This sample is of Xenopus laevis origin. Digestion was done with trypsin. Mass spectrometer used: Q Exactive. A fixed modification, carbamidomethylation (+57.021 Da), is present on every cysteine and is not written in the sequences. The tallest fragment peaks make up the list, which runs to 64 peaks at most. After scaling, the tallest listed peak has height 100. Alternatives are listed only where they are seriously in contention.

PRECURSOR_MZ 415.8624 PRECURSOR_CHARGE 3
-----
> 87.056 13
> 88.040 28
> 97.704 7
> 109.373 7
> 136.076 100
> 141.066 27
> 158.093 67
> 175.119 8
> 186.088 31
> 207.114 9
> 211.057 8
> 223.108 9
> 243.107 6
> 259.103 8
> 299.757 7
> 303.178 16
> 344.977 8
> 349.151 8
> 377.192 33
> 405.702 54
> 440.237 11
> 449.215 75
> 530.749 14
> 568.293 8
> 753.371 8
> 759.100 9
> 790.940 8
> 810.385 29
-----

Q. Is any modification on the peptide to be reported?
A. Modifications to report: none.

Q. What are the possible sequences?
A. NAYSGGGAQHQR
Confidence: 99%

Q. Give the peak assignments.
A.
m/z 87.056: a1
m/z 136.076: Y immonium
m/z 158.093: a2
m/z 175.119: y1
m/z 186.088: b2
m/z 243.107: internal GGGA
m/z 259.103: internal SGGG
m/z 303.178: y2
m/z 349.151: b3
m/z 377.192: y7++
m/z 405.702: y8++
m/z 440.237: y3
m/z 449.215: y9++
m/z 530.749: y10++
m/z 568.293: y4
m/z 753.371: y7

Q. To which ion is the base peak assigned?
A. You are looking at Y immonium at m/z 136.076, which corresponds to the immonium ion of tyrosine.

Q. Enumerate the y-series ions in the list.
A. y1, y2, y3, y4, y7, y8, y9 and y10.

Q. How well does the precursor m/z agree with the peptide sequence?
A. theoretical_mz=415.8622; error=+0.6 ppm.

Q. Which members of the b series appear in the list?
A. b2 and b3.